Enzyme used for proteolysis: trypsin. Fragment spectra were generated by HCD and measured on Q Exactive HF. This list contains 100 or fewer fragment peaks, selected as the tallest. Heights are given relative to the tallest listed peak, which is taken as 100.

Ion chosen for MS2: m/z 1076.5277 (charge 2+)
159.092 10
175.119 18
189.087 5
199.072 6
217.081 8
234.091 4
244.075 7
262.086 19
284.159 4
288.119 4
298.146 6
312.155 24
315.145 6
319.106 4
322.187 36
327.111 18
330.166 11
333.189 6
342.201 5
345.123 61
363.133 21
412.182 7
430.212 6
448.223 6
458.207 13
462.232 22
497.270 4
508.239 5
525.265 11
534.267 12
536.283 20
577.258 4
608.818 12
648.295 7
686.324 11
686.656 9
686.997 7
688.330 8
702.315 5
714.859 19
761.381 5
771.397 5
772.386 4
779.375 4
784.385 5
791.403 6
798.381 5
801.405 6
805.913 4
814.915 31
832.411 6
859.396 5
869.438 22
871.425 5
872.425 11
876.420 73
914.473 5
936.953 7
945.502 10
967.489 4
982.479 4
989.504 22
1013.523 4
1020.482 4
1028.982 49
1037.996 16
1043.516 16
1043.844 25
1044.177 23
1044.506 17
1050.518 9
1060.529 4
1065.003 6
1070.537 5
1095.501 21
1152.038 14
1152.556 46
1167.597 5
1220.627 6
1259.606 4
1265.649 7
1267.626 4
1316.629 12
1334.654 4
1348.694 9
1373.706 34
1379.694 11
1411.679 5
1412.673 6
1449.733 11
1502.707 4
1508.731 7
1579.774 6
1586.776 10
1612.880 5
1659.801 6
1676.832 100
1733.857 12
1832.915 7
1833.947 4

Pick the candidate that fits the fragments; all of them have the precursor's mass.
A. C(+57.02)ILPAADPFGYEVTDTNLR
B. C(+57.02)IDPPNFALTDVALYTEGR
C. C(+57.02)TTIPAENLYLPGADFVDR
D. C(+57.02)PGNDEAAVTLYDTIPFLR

Answer: C (C(+57.02)TTIPAENLYLPGADFVDR).

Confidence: 0.99
Peak labels: y1 = 175.12 | y4 = 536.28 | y7 = 779.38 | y8 = 876.42 | y9 = 989.50 | y11 = 1265.65 | y12 = 1379.69 | y13 = 1508.73 | y14 = 1579.77 | y15 = 1676.83 | b2 = 262.09 | b3 = 363.13 | y8-17 = 859.40 | y15-17 = 1659.80 | b2-18 = 244.08 | b3-18 = 345.12 | b4-18 = 458.21 | b11-17 = 1259.61 | a2 = 234.09 | int. PAEN = 412.18 | int. PAENL = 525.27 | int. PAENLY = 688.33